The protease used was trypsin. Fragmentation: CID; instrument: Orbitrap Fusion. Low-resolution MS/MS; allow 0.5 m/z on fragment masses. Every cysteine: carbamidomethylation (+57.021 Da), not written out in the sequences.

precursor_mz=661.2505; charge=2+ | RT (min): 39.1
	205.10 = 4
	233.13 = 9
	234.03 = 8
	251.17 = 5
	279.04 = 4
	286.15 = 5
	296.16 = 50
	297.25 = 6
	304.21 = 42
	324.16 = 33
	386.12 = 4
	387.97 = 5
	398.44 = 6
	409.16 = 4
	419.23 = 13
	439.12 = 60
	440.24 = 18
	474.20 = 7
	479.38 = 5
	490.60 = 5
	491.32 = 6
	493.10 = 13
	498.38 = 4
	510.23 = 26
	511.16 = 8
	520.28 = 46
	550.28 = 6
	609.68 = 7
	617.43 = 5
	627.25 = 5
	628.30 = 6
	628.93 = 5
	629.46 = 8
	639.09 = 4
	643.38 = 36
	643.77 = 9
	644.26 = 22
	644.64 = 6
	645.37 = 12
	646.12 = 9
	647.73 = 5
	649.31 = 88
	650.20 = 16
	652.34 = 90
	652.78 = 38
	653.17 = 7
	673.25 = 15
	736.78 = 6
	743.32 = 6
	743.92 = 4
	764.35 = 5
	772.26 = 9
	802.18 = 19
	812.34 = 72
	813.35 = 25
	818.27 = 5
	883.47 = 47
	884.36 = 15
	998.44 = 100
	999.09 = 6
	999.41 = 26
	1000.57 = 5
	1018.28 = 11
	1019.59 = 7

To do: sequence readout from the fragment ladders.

Precursor m/z 661.2505, charge 2+, neutral mass 1320.486 Da.

Take water plus a proton (19.018) as the start and read the y series from the C-terminus:
y2 304.21: +285.19 = tentatively E + R, or V + W, order unknown
y3 419.23: +115.02 = D
y4 520.28: +101.05 = T
y5 649.31: +129.03 = E
y6 812.34: +163.03 = Y
y7 883.47: +71.13 = A
y8 998.44: +114.97 = D
Gap between the last y ion and the whole peptide (MH+): 323.05 = tentatively C(+57.02) + Y, or H + W, order unknown

b-ion series, N-terminus onward, starting at 1.007 (a proton):
b2 324.16: +323.15 = tentatively C(+57.02) + Y, or H + W, order unknown
b3 439.12: +114.96 = D
b4 510.23: +71.11 = A
b5 673.25: +163.02 = Y
b6 802.18: +128.93 = E
b8 1018.28: +216.10 = tentatively D + T, or E + S, order unknown
Whole peptide (MH+, less water) minus the last b ion: 285.20 = tentatively E + R, or V + W, order unknown

These singly charged ions give only part of the sequence: [323.15 Da]DAYETD[285.19 Da].

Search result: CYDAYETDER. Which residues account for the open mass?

C[+57.0215]Y weighs 323.094, for the gap of 323.15.
ER weighs 285.144, for the gap of 285.19.
The whole peptide comes to 1320.493 Da, against 1320.486 measured.

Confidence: near certain, 99%
Fragment matches:
998.44  y8
652.34  precursor-H2O(2+)
649.31  y5
812.34  y6
439.12  b3
296.16  a2
883.47  y7
520.28  y4
304.21  y2
324.16  b2
510.23  b4
813.35  y6 M+1
802.18  b6
440.24  b3 M+1
650.20  y5 M+1
884.36  y7 M+1
673.25  b5
419.23  y3
1018.28  b8
511.16  b4 M+1
286.15  y2-H2O